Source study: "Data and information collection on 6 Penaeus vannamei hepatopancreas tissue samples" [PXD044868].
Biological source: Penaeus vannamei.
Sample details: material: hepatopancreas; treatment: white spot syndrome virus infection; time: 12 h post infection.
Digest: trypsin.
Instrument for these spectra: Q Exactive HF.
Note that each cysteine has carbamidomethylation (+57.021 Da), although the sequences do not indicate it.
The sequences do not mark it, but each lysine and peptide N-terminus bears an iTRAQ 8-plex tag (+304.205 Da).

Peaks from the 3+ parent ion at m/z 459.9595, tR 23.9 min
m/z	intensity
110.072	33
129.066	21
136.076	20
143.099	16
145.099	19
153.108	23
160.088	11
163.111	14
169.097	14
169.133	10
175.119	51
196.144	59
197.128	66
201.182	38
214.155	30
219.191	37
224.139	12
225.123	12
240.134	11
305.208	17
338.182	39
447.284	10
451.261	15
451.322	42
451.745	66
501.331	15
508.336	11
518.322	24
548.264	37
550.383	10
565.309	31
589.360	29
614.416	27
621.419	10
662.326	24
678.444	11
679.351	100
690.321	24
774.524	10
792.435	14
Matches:
- AAAAPAAVK (highly likely, 90%)
Modifications: only the fixed ones
Molecular formula: C48[13C]14H108N16[15N]2O16
Precursor error: -2.5 ppm
Protein: NAD(P) transhydrogenase, mitochondrial (C7M84_023455, A0A3R7QM12)
Residues: 443-451
Taxon: Penaeus vannamei
Peak annotations:
mz,ion
589.360,b4
518.322,b3
305.208,cleaved tag
550.383,y2
621.419,y3
447.284,b2